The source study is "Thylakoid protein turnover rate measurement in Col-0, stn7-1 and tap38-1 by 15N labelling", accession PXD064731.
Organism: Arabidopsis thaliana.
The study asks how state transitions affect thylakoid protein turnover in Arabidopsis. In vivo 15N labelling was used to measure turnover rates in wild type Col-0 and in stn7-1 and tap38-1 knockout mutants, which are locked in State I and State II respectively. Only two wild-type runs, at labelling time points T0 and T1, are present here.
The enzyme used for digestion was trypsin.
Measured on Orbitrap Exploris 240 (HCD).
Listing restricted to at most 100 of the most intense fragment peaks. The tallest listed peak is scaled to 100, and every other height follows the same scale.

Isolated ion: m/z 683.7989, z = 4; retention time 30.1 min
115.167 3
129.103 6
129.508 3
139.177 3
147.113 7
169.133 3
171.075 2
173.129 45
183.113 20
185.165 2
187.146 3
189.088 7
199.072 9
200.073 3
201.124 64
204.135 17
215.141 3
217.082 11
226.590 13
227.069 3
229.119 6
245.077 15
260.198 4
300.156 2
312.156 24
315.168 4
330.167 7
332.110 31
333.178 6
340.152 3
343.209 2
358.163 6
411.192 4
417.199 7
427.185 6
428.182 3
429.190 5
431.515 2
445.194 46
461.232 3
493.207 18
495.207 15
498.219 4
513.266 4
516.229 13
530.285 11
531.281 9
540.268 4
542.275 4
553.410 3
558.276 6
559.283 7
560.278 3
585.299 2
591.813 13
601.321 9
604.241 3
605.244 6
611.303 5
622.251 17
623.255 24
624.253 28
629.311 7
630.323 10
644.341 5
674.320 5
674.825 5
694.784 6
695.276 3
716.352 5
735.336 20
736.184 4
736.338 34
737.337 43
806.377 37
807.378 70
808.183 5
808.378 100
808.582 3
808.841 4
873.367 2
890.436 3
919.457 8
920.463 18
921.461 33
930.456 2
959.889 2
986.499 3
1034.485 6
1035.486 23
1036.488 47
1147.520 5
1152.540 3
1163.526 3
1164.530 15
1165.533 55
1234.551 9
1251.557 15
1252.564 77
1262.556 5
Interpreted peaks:
- 147.113: y1 +K
- 260.198: y2 +L
- 601.321: y5 +PED
- 716.352: y6 +D
- 737.337: y13(2+)
- 694.784: b11(2+)
- 808.841: b13(2+) +ID
- 873.367: b14(2+) +E
- 129.103: y1-H2O
Candidate: EKQNRDDEEDEIDEGDVDPEDLK [90%]
Calculated mass: 2731.1580 Da; Share of listed intensity explained: 6%; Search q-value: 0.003; Neutral mass: 2731.166 Da